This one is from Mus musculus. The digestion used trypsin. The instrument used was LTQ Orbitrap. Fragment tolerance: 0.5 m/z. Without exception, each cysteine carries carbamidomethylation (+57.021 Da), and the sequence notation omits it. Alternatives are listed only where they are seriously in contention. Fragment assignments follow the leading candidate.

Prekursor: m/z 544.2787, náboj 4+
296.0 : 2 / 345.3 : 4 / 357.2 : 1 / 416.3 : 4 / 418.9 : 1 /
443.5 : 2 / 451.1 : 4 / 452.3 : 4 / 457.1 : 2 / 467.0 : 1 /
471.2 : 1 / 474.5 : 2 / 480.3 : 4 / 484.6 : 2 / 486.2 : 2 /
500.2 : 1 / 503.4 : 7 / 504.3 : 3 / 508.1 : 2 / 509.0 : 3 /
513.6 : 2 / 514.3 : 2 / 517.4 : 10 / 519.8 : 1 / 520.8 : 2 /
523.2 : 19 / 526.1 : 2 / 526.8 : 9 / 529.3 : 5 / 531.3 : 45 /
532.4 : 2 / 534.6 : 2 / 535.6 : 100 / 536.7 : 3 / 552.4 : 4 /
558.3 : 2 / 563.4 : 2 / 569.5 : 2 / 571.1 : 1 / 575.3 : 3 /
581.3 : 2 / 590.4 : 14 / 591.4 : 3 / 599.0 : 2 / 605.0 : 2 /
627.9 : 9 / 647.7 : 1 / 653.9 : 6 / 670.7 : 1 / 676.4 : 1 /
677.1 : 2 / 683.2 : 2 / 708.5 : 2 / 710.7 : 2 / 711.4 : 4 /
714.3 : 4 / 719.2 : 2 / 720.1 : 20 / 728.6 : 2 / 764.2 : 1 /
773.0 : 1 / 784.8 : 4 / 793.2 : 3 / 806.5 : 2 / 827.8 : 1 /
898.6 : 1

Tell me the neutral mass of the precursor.
It is 2173.086 Da, since (m/z − 1.00728) × 4 gives that value.

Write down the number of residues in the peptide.
Its length is 21 residues.

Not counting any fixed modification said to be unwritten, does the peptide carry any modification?
No modification to report.

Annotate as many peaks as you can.
y3: 345.3
y4: 416.3
y5: 503.4
y5 M+1: 504.3
y10(2+): 509.0
b15-H2O(3+): 523.2
y6: 590.4
y6 M+1: 591.4
b14(2+): 728.6
b15(2+): 793.2
y8: 806.5

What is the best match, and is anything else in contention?
QSSAKQEGVKDLPSESSAPTK
Certainty: 99%

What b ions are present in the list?
b14 and b15.

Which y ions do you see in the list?
y3, y4, y5, y6, y8 and y10.